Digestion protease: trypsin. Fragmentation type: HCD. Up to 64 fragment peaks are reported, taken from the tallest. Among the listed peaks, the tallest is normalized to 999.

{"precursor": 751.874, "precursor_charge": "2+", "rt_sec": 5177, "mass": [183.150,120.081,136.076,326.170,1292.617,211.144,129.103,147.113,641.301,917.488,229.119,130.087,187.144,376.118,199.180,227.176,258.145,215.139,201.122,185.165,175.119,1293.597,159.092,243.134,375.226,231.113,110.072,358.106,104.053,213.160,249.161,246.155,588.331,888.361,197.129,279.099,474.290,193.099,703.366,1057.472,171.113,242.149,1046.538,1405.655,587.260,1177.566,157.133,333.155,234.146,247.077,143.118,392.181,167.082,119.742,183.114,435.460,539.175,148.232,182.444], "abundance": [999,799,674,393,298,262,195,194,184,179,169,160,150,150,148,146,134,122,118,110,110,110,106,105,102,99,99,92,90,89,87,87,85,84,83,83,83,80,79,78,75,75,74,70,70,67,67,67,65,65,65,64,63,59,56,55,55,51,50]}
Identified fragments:
147.113  y1 +K
375.226  y3 +VE
474.290  y4 +V
588.331  y5 +N
703.366  y6 +D
917.488  y8 +TI
1046.538  y9 +E
1177.566  y10 +M
1292.617  y11 +D
211.144  b2 +PI
326.170  b3 +D
129.103  y1-H2O
130.087  y1-NH3
258.145  y2-H2O
183.150  a2
358.106  internal-DME-H2O
376.118  internal-DME
104.053  immonium M
Candidate: PIDMETIDNVVEK, secure, 99%
Molecular formula: C64H107N15O24S
Calculated mass: 1501.7334 Da
Backbone bonds with an ion: 9 of 12
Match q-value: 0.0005
Neutral mass: 1501.733 Da
Termini: one end was not made by the enzyme
Order taken from the database: P1-I2, T6-I7, V11-E12